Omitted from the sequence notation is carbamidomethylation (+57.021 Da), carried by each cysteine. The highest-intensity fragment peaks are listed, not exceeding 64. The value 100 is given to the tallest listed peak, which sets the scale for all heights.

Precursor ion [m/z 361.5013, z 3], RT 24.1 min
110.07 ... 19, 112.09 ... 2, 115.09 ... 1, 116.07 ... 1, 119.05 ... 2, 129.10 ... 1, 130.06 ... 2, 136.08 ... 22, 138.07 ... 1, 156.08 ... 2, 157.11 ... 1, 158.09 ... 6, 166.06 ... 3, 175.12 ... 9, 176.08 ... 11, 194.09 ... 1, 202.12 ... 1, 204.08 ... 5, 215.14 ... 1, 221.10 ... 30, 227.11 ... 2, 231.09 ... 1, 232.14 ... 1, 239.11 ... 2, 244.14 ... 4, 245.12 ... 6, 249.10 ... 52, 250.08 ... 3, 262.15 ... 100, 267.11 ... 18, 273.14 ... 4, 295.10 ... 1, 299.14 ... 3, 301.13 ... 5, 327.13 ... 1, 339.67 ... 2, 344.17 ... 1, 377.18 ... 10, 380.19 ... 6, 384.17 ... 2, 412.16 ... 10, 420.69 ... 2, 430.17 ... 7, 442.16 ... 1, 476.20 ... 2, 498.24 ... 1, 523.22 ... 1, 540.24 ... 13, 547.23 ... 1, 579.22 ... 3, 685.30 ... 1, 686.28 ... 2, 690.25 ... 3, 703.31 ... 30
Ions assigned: 175.12 -> y1 +R, 262.15 -> y2 +S, 377.18 -> y3 +D, 540.24 -> y4 +Y, 703.31 -> y5 +Y, 420.69 -> y6++ +H, 380.19 -> b3 +IEH, 157.11 -> y1-H2O, 158.09 -> y1-NH3, 244.14 -> y2-H2O, 245.12 -> y2-NH3, 523.22 -> y4-NH3, 685.30 -> y5-H2O, 686.28 -> y5-NH3, 476.20 -> y7-H2O++, 215.14 -> a2, 239.11 -> int(EH-CO), 249.10 -> int(EH-H2O), 267.11 -> int(EH), 273.14 -> int(HY-CO), 299.14 -> int(YY-CO), 301.13 -> int(HY), 327.13 -> int(YY), 412.16 -> int(EHY-H2O), 430.17 -> int(EHY), 442.16 -> int(YYD), 579.22 -> int(HYYD), 110.07 -> immonium H, 112.09 -> immonium R-NH3, 136.08 -> immonium Y
What it could be:
1. IEHYYDSR (0.99)
Modified residues: none
Formula: C48H67N13O16
Calculated monoisotopic mass: 1081.4829 Da
Mass error: -0.7 ppm
Intensity explained: 81%
Observed mass: 1081.482 Da
Residues whose order the peaks leave open: I1-E2

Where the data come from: The sample comes from Homo sapiens. Which fragmentation method? HCD.